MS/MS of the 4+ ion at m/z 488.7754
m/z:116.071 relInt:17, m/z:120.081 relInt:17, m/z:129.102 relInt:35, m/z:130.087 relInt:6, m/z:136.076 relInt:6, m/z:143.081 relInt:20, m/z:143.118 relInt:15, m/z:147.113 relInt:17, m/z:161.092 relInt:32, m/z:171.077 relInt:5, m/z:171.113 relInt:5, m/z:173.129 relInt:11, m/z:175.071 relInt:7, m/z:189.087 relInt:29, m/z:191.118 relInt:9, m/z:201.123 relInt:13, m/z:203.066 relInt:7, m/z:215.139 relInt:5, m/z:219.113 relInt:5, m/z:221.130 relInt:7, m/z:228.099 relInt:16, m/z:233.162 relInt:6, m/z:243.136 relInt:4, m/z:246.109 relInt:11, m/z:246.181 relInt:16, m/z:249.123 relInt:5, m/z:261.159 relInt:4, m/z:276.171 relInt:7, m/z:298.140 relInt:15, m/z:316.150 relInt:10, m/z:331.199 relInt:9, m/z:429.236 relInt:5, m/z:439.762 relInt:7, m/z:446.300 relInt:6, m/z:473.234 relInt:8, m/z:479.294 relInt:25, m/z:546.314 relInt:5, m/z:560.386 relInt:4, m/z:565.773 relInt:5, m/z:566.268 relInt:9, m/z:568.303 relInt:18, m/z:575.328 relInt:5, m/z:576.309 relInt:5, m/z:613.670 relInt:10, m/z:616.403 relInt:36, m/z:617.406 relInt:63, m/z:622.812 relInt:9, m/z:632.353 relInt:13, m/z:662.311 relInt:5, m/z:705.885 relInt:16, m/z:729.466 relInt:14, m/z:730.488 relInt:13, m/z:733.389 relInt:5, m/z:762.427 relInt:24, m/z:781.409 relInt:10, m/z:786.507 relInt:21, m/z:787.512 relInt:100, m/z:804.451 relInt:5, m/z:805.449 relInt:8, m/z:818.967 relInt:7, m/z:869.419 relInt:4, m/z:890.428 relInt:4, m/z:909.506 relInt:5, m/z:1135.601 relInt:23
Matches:
* IDSLLFKPEKGSVYEVK (0.99)
Molecular formula: C91H146N20O27 | Theoretical neutral mass: 1951.0666 Da | Protein: Polyribonucleotide nucleotidyltransferase (pnp, F0RB86) | Position in protein: 620-636 | Neutral mass: 1951.072 Da
Assigned peaks: 120.081: F immonium; 129.102: y1-H2O; 130.087: y1-NH3; 136.076: Y immonium; 147.113: y1; 201.123: a2; 246.181: y2; 298.140: b3-H2O; 316.150: b3; 429.236: b4; 546.314: y14^3; 568.303: y10^2; 575.328: y15^3; 613.670: y16^3; 632.353: y11^2; 705.885: y12^2; 762.427: y13^2; 781.409: y7; 818.967: y14^2; 909.506: y8; 1135.601: y10
Probably co-isolated: STGIGLSIVK (2+, m/z 487.80): 189.087: b2; 246.109: b3; 446.300: y4; 616.403: y6; 786.507: y8

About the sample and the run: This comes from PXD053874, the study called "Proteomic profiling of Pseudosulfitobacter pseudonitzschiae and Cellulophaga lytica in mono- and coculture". Species listed for the study: Cellulophaga lytica and Pseudosulfitobacter pseudonitzschiae. Conditions of this sample: material: cells from agar colonies; medium: RMAR agar (1.2% agar). Enzymatic digestion was performed using trypsin. Tandem mass spectra were obtained on Orbitrap Exploris 480 by means of HCD fragmentation.